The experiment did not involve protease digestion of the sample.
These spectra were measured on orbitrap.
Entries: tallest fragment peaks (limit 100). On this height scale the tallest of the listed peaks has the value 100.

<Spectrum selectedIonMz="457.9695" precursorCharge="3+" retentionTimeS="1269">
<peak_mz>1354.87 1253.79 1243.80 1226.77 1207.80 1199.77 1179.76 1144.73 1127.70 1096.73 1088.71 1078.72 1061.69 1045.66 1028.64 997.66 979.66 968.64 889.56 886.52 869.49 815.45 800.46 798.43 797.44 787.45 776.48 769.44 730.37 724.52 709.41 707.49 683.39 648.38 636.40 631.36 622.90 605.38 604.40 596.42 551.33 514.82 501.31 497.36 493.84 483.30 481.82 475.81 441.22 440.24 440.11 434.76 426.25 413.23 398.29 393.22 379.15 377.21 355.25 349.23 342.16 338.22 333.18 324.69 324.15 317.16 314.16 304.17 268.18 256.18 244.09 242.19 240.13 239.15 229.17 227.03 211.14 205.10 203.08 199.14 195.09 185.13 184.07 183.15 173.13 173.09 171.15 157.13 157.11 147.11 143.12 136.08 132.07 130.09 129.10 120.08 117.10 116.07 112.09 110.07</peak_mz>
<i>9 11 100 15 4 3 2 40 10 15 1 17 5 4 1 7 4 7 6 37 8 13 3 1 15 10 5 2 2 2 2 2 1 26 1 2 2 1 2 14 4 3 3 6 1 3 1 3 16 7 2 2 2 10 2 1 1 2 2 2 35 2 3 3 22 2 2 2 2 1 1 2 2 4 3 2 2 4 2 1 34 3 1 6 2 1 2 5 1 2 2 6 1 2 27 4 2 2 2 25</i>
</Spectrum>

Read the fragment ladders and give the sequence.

The precursor sits at m/z 457.9695 with charge 3+, so the neutral mass is 1370.887 Da.

y series, read from the C-terminus, beginning at water plus a proton (19.018):
y? 551.33: +532.31 = a gap (residues unknown)
y? 648.38: +97.05 = P
y? 776.48: +128.10 = K
y? 889.56: +113.08 = L/I
y? 1045.66: +156.10 = R
y? 1144.73: +99.07 = V
y? 1243.80: +99.07 = V
Final y -> MH+: 128.09 = K

With a proton (1.007) as the starting point, the b ladder from the N-terminus reads:
b? 596.42: +595.41 = a gap (residues unknown)
b? 724.52: +128.10 = K
b? 1078.72: +354.20 = a gap (residues unknown)
What is left from the last b ion to MH+ less water: 275.16 = a gap that fits F + K (order open)

The complement of y 551.33 lies 257.15 from b 1078.72: a gap that fits E + K, or R + T (order open)

The steps fix KVVRLKP[gap 257.15][gap 275.16], where a mass stands for residues that they leave open. Any L could be I.

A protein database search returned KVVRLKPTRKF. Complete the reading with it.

Gap 257.15 -> TR (257.149)
Gap 275.16 -> KF (275.163)
The whole peptide comes to 1370.887 Da, against 1370.887 measured.

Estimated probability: 0.99
Annotated peaks: 1243.80 y10; 1144.73 y9; 648.38 y5; 1078.72 b9; 1226.77 y10-NH3; 596.42 b5; 1127.70 y9-NH3; 497.36 int VRLK; 889.56 y7; 776.48 y6; 1061.69 b9-NH3; 120.08 immonium F; 551.33 y4; 1045.66 y8; 324.69 y5 2+; 483.30 int KPTR; 514.82 y8-NH3 2+; 112.09 immonium R-NH3; 355.25 int VVR; 724.52 b6; 631.36 y5-NH3; 707.49 b6-NH3; 398.29 int RLK; 211.14 b2-NH3; 1028.64 y8-NH3